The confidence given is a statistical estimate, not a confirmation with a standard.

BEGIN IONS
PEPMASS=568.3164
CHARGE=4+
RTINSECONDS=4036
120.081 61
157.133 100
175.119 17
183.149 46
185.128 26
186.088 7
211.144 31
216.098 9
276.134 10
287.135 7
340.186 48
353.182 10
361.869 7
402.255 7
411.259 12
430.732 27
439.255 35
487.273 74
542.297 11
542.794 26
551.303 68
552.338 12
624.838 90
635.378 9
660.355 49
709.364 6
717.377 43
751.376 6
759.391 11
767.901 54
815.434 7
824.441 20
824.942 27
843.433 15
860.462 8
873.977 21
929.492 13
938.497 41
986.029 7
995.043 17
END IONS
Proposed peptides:
1. ALPLEVITNAFQISLEEARR	tentative, 50%
2. ALPLEVLTNAFQISLEEARR	tentative, 50%
I/L variants: identical fragment masses.
Matched peaks, assuming the first: a2 157.133; y10++ 624.838; y8++ 487.273; y9++ 551.303; imm(F) 120.081; y13++ 767.901; int. PLE 340.186; int. LP-CO 183.149; y12++ 717.377; y16++ 938.497; int. PLEV 439.255; int. LP 211.144; y7++ 430.732; y14++ M+1 824.942; b2 185.128; y9-NH3++ 542.794; y15++ 873.977; y14++ 824.441; y1 175.119; y17++ 995.043; y7-NH3 843.433; y16-H2O++ 929.492; int. PLEVI 552.338; y13-NH3++ 759.391; y9-H2O++ 542.297; int. FQ 276.134; int. TN 216.098; y7 860.462; y17-H2O++ 986.029; int. NA 186.088; y3 402.255; int. TNA 287.135; y14-H2O++ 815.434

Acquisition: The study tests bulk oilseed protein isolates from rapeseed, cottonseed and soybean as cheap replacements for recombinant albumin in serum-free media for bovine muscle stem cells. The isolates were characterized by shotgun proteomics to relate their protein composition to their function in culture. The sample: organism: Brassica napus; material: rapeseed protein isolate; extract: alkaline extraction, acid precipitation, soluble at pH 7.2, ultrafiltration 3 kDa. Enzyme: trypsin. The mass spectrometer used was Orbitrap Exploris 480, with HCD as the fragmentation method.